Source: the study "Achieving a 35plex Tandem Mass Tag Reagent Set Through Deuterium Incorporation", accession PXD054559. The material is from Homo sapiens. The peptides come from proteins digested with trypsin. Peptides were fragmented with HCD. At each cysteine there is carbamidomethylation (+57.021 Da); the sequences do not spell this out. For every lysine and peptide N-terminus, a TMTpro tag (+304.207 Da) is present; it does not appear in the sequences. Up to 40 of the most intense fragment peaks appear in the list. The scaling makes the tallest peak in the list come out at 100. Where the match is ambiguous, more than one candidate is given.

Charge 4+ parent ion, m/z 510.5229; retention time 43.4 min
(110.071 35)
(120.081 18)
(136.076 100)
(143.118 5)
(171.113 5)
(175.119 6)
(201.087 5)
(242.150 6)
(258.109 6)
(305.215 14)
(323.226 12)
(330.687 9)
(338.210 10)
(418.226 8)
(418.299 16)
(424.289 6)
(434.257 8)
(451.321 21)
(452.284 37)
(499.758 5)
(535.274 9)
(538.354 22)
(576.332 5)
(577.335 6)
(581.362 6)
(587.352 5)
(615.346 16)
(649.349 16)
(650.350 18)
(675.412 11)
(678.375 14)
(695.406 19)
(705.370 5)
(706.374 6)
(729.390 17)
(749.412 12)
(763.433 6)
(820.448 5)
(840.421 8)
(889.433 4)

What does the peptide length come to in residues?
A total of 12 residues.

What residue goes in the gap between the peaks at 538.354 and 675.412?
The step is 137.058; histidine (H) has residue mass 137.059 and matches it.

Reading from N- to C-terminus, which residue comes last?
K (lysine).

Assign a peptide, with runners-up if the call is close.
FYNAGLAYCHSK, high, 99%

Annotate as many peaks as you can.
{"451.321": "y1+", "538.354": "y2+", "675.412": "y3+", "338.210": "y3++", "418.226": "y4++", "499.758": "y5++", "535.274": "y6++", "452.284": "b1+", "615.346": "b2+", "729.390": "b3+", "840.421": "b5-NH3+", "424.289": "a1+", "587.352": "a2+", "143.118": "internal GL-CO", "171.113": "internal GL", "242.150": "internal AGL", "110.071": "immonium H", "120.081": "immonium F", "136.076": "immonium Y", "305.215": "whole tag"}

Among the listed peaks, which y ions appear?
y1, y2, y3, y4, y5 and y6.